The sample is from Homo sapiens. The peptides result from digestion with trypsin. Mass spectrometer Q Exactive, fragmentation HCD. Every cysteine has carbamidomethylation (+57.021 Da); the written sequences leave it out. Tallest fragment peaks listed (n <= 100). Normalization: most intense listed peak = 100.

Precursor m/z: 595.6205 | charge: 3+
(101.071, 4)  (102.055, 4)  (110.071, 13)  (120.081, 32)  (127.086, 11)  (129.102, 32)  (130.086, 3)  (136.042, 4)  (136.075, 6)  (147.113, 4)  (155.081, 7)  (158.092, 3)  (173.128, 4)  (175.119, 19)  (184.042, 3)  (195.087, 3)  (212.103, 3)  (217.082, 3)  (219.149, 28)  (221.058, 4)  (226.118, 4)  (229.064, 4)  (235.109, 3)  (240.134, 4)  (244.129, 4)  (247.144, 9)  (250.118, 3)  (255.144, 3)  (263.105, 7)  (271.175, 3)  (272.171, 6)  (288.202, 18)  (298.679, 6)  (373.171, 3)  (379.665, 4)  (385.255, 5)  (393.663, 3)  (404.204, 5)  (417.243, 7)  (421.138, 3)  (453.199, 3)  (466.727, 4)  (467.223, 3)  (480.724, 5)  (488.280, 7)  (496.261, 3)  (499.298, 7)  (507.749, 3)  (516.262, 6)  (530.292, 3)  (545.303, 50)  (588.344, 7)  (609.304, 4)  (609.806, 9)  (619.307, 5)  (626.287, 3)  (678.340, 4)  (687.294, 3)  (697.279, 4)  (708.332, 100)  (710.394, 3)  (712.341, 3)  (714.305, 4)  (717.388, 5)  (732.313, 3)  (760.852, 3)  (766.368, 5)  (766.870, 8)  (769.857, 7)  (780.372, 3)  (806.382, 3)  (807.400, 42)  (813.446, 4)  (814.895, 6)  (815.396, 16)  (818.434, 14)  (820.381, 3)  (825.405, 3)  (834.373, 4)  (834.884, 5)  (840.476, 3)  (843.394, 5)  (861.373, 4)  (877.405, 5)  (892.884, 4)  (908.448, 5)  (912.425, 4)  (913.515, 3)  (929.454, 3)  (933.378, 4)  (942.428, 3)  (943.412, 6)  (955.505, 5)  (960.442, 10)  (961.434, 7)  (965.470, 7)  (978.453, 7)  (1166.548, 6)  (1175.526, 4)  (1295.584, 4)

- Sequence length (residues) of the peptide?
  Its length is 16 residues.

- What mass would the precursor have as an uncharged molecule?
  Multiplying (m/z − 1.00728) by 3 gives a neutral mass of 1783.840 Da.

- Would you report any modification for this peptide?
  Yes. What should be reported: dioxidation on M11.

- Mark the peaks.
  175.119 y1
288.202 y2
417.243 y3
488.280 y4
545.303 y5
708.332 y6
807.400 y7
404.204 y7^2+
908.448 y8
965.470 y9
1166.548 y11
1295.584 y12
712.341 y13^2+
769.857 y14^2+
843.394 y15^2+
247.144 b2
619.307 b5
820.381 b7
877.405 b8
978.453 b9
158.092 y1-NH3
271.175 y2-NH3
760.852 y14-H2O^2+
834.884 y15-NH3^2+
960.442 b9-H2O
480.724 b9-H2O^2+
219.149 a2
217.082 int(ES)
221.058 int(M(diox)G)
235.109 int(VM(diox)-CO)
244.129 int(DK)
263.105 int(VM(diox))
373.171 int(DKE)
421.138 int(M(diox)GAE)
102.055 imm. E
120.081 imm. F

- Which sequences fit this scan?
  1) VFDKESNGTVM(diox)GAELR: 0.90